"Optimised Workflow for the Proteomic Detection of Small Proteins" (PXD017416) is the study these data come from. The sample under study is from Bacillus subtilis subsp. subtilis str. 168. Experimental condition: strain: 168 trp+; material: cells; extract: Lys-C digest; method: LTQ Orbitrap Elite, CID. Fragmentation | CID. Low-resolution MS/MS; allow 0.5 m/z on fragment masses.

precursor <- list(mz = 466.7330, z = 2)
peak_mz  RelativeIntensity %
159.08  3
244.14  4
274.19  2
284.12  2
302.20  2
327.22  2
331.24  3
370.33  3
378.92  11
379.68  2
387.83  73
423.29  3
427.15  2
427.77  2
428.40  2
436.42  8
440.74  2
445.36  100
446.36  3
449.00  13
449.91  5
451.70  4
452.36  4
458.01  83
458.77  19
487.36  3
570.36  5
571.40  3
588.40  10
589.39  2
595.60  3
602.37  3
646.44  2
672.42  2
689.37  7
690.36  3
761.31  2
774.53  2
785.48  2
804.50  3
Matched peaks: y3 = 331.24; y4 = 487.36; y5 = 588.40; y6 = 774.53; y6^2+ = 387.83; b4 = 602.37; b5 = 689.37; y5-18 = 570.36; y6-18^2+ = 378.92; prec-18^2+ = 458.01; y5 isotope = 589.39; b5 isotope = 690.36
Interpretation: (carb)-DWTRSPK [0.85] / something else [0.15]
Modified residues: carbamylation on the N-terminus; Precursor error: +0.3 ppm; Share of listed intensity explained: 50%; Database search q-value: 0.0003; Measured neutral mass: 931.451 Da; Order not shown by the fragments: P6-K7